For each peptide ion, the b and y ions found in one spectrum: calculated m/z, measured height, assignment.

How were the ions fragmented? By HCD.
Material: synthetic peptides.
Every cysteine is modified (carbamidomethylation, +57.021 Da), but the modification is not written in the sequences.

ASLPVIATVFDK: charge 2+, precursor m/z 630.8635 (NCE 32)
- 147.113,6 "y1"
- 159.076,9 "b2"
- 262.140,7 "y2"
- 272.160,3 "b3"
- 369.213,4 "b4"
- 397.226,1 "y7^2+"
- 409.208,14 "y3"
- 446.761,1 "y8^2+"
- 468.282,2 "b5"
- 495.287,90 "y9^2+"
- 508.277,8 "y4"
- 551.829,10 "y10^2+"
- 581.366,6 "b6"
- 609.324,17 "y5"
- 680.361,40 "y6"
- 793.445,84 "y7"
- 892.514,25 "y8"
- 989.567,100 "y9"
- 1102.651,2 "y10"

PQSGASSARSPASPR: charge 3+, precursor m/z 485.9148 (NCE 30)
- 175.119,3 "y1"
- 226.119,18 "b2"
- 313.151,3 "b3"
- 421.236,2 "y8^2+"
- 464.752,2 "y9^2+"
- 508.268,3 "y10^2+"
- 543.786,3 "y11^2+"
- 572.297,12 "y12^2+"
- 614.326,2 "y6"
- 615.813,100 "y13^2+"
- 679.842,40 "y14^2+"

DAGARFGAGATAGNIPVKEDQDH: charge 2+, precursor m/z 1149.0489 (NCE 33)
- 156.077,88 "y1"
- 187.071,2 "b2"
- 244.093,10 "b3"
- 271.104,39 "y2"
- 315.130,4 "b4"
- 399.162,41 "y3"
- 471.231,18 "b5"
- 488.236,3 "b11^2+"
- 514.189,61 "y4"
- 523.754,1 "b12^2+"
- 552.265,4 "b13^2+"
- 609.286,6 "b14^2+"
- 643.232,50 "y5"
- 665.829,8 "b15^2+"
- 675.321,5 "b7"
- 714.355,3 "b16^2+"
- 746.358,10 "b8"
- 771.327,57 "y6"
- 776.374,1 "y15^2+"
- 803.379,5 "b9"
- 870.395,7 "y7"
- 874.417,11 "b10"
- 892.458,15 "b19^2+"
- 949.971,21 "b20^2+"
- 967.448,100 "y8"
- 975.464,10 "b11"
- 991.988,2 "y19^2+"
- 1014.001,15 "b21^2+"
- 1027.506,3 "y20^2+"
- 1046.501,12 "b12"
- 1056.017,3 "y21^2+"
- 1071.514,56 "b22^2+"
- 1080.532,28 "y9"
- 1091.535,25 "y22^2+"
- 1103.523,7 "b13"
- 1217.566,24 "b14"
- 1251.596,5 "y11"
- 1322.634,2 "y12"
- 1330.650,38 "b15"

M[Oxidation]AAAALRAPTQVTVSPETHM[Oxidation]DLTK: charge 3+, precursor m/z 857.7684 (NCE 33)
- 147.113,10 "y1"
- 219.080,100 "b2"
- 248.160,10 "y2"
- 290.117,50 "b3"
- 361.154,23 "b4"
- 361.245,8 "y3"
- 386.710,4 "b8^2+"
- 431.210,3 "y7^2+"
- 432.191,13 "b5"
- 485.761,3 "b10^2+"
- 544.258,36 "y9^2+"
- 545.275,9 "b6"
- 549.790,27 "b11^2+"
- 587.774,23 "y10^2+"
- 599.324,17 "b12^2+"
- 623.307,9 "y5"
- 649.848,15 "b13^2+"
- 687.832,3 "y12^2+"
- 701.376,10 "b7"
- 760.366,12 "y6"
- 772.413,17 "b8"
- 861.413,13 "y7"
- 970.514,10 "b10"
- 990.456,4 "y8"
- 1014.015,3 "y18^2+"
- 1070.557,5 "y19^2+"
- 1087.509,44 "y9"
- 1098.572,16 "b11"
- 1106.076,5 "y20^2+"
- 1141.594,11 "y21^2+"
- 1174.541,37 "y10"
- 1177.113,9 "y22^2+"
- 1197.641,8 "b12"
- 1273.609,10 "y11"
- 1298.688,5 "b13"
- 1374.657,15 "y12"
- 1397.757,4 "b14"
- 1484.789,5 "b15"

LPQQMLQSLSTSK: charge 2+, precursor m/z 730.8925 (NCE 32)
- 147.113,12 "y1"
- 211.144,15 "b2"
- 234.145,18 "y2"
- 335.193,16 "y3"
- 339.203,9 "b3"
- 422.225,30 "y4"
- 467.261,11 "b4"
- 535.309,10 "y5"
- 561.795,1 "y10^2+"
- 598.302,17 "b5"
- 622.341,31 "y6"
- 625.824,4 "y11^2+"
- 674.350,100 "y12^2+"
- 711.386,5 "b6"
- 750.399,27 "y7"
- 839.444,5 "b7"
- 863.483,36 "y8"
- 926.476,5 "b8"
- 994.524,38 "y9"
- 1039.560,1 "b9"
- 1122.582,41 "y10"
- 1250.641,20 "y11"
- 1347.694,4 "y12"